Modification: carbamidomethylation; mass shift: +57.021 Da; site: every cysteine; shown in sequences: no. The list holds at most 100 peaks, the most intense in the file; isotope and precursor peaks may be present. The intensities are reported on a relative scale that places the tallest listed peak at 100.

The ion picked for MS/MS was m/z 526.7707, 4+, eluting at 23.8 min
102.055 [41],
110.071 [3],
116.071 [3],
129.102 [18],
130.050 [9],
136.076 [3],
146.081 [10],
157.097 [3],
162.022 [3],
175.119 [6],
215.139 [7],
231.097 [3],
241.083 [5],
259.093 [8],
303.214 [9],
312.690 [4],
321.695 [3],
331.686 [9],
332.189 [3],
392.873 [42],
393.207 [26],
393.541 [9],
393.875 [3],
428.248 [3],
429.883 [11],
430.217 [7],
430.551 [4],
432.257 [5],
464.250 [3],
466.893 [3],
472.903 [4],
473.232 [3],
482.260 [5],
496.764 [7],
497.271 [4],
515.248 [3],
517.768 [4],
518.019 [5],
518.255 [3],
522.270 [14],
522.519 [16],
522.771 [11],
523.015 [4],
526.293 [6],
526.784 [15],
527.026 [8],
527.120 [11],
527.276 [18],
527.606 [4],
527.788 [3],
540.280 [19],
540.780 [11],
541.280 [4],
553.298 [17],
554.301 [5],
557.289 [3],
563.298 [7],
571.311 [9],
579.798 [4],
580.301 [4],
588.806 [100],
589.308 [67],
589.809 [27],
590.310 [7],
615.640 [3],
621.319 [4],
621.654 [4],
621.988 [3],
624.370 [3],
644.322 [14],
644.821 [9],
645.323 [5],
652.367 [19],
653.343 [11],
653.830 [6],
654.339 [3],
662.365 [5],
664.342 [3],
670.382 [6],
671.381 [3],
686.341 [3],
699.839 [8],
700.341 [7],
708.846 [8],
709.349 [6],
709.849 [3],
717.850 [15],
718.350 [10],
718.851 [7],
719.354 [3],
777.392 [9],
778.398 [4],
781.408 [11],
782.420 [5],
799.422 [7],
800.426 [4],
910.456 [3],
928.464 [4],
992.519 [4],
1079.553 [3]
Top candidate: ELKEAVEEPSSKDVMEKR
How sure: very high, 99%
Mods: none; Molecular formula: C88H150N24O33S; Theoretical neutral mass: 2103.0518 Da; Precursor mass error: +0.9 ppm; Explained intensity: 75%; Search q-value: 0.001; Protein match: Chromogranin-A (CHGA, P10645); Protein positions: 116-133
Annotation:
  102.055 a1
  175.119 y1
  215.139 a2
  231.097 int(EE-CO)
  241.083 int(EE-H2O)
  259.093 int(EE)
  303.214 y2
  331.686 y5(2+)
  332.189 y5(2+) 13C
  392.873 y10(3+)
  393.207 y10(3+) 13C
  393.541 y10(3+) 13C2
  393.875 y10(3+) 13C3
  428.248 int(KEAV)
  432.257 y3
  482.260 b4-H2O
  496.764 y8(2+)
  515.248 int(PSSKD)
  522.270 precursor-H2O(4+)
  522.519 precursor-NH3(4+)
  522.771 precursor-NH3(4+) 13C
  540.280 y9(2+)
  540.780 y9(2+) 13C
  541.280 y9(2+) 13C2
  553.298 b5-H2O
  554.301 b5-H2O 13C
  563.298 y4
  571.311 b5
  579.798 y10-H2O(2+)
  580.301 y10-H2O(2+) 13C
  588.806 y10(2+)
  589.308 y10(2+) 13C
  589.809 y10(2+) 13C2
  590.310 y10(2+) 13C3
  621.319 y16(3+)
  621.654 y16(3+) 13C
  621.988 y16(3+) 13C2
  644.322 y11-H2O(2+)
  644.821 y11-H2O(2+) 13C
  645.323 y11-H2O(2+) 13C2
  652.367 b6-H2O
  662.365 y5
  664.342 b12(2+)
  670.382 b6
  671.381 b6 13C
  708.846 y12-H2O(2+)
  709.349 y12-H2O(2+) 13C
  709.849 y12-H2O(2+) 13C2
  717.850 y12(2+)
  718.350 y12(2+) 13C
  718.851 y12(2+) 13C2
  719.354 y12(2+) 13C3
  777.392 y6
  778.398 y6 13C
  781.408 b7-H2O
  799.422 b7
  800.426 b7 13C
  910.456 b8-H2O
  928.464 b8
  992.519 y8
  1079.553 y9

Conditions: The sample originates from Homo sapiens. Experimental condition: genotype: CPE knockout. Proteolytic digestion was not part of the sample preparation. The mass spectrometer used for acquisition was Orbitrap Exploris 480.